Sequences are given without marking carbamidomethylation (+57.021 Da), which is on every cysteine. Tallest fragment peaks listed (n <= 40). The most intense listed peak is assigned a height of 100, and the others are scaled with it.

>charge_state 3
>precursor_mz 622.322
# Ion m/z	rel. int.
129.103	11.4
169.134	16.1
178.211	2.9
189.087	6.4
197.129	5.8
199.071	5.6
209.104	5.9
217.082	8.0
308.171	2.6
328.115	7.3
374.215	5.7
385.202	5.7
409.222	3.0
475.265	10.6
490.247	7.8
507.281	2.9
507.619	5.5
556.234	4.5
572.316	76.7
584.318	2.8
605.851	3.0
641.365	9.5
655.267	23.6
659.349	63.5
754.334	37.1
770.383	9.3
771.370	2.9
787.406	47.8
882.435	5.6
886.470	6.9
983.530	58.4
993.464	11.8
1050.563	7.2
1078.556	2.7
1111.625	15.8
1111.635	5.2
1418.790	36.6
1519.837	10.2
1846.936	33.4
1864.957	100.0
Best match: DTETHAVKPVQSPTAAGR [very high]
Formula: C78H129N25O28
Monoisotopic mass: 1863.9439 Da
Taxon: Trichoplusia ni
Neutral mass: 1863.944 Da
Ion assignments: 374.215: y4, 475.265: y5, 572.316: y6, 659.349: y7, 787.406: y8, 886.470: y9, 983.530: y10, 1111.625: y11, 605.851: y12^2, 641.365: y13^2, 1418.790: y14, 1519.837: y15, 507.281: y15^3, 217.082: b2, 655.267: b6, 754.334: b7, 882.435: b8, 490.247: b9^2, 1078.556: b10, 770.383: y8-NH3, 385.202: y8-H2O^2, 199.071: b2-H2O, 328.115: b3-H2O, 189.087: a2, 1050.563: a10, 1864.957: prec, 169.134: int(PV-CO), 197.129: int(PV), 209.104: int(HA), 308.171: int(HAV), 409.222: int(THAV)

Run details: Species in the dataset: Spodoptera frugiperda and Trichoplusia ni. The protease used was trypsin. Multiply charged fragments may be listed at their singly charged m/z, since the data were charge-deconvoluted.